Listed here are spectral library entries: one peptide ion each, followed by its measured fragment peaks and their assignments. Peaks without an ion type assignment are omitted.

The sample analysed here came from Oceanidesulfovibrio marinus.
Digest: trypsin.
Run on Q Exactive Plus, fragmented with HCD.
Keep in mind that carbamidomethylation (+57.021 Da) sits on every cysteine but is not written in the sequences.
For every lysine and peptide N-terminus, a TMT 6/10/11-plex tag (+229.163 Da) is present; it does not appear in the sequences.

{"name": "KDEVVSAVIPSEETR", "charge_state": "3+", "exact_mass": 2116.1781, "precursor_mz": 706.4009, "peak_list": [[158.09,3,"y1-NH3"],[175.12,23,"y1"],[185.09,3,"int(PS)"],[230.17,20,"whole tag"],[258.14,4,"int(VSA)"],[276.17,43,"y2"],[351.73,51,"b2++"],[359.67,18,"y6++"],[405.21,9,"y3"],[416.25,38,"b3++"],[443.18,8,"int(PSEE)"],[465.79,38,"b4++"],[515.32,51,"b5++"],[549.83,9,"b6-H2O++"],[558.84,37,"b6++"],[585.35,24,"b7-H2O++"],[594.36,78,"b7++"],[621.28,6,"y5"],[643.89,100,"b8++"],[718.34,88,"y6"],[831.42,24,"y7"],[921.52,4,"b13++"],[930.48,16,"y8"],[1001.53,9,"y9"],[1029.64,4,"b5"],[1088.56,25,"y10"],[1286.76,5,"b8"],[1399.86,5,"b9"],[1415.73,6,"y13"]]}
Confidence: almost certain, 99%

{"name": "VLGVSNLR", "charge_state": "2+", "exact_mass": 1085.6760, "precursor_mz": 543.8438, "peak_list": [[112.09,9,"immonium R-NH3"],[158.09,22,"y1-NH3"],[175.12,98,"y1"],[230.17,100,"whole tag"],[271.18,11,"y2-NH3"],[288.20,6,"y2"],[301.24,28,"a1"],[329.24,46,"b1"],[442.32,13,"b2"],[489.28,5,"y4"],[499.34,17,"b3"],[534.84,18,"precursor-H2O++"],[598.41,25,"b4"],[645.37,20,"y6"],[685.45,11,"b5"],[758.45,39,"y7"],[781.48,6,"b6-H2O"],[799.49,29,"b6"],[912.57,8,"b7"]]}
Confidence: almost certain, 99%

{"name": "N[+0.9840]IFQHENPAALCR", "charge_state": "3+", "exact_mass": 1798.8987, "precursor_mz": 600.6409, "peak_list": [[101.07,7,"immonium Q"],[110.07,100,"immonium H"],[120.08,10,"immonium F"],[175.12,23,"y1"],[230.17,24,"whole tag"],[344.18,8,"y6++"],[345.20,34,"b1"],[435.74,26,"b5++"],[458.28,15,"b2"],[500.26,36,"b6++"],[519.27,15,"y4"],[548.77,7,"b7-NH3++"],[557.28,29,"b7++"],[590.31,7,"y5"],[594.97,8,"precursor-NH3+++"],[595.30,10,"precursor-NH3+++ isotope"],[605.35,23,"b3"],[687.36,65,"y6"],[705.41,9,"a4"],[733.41,63,"b4"],[801.40,40,"y7"],[930.45,19,"y8"]]}
Confidence: almost certain, 99%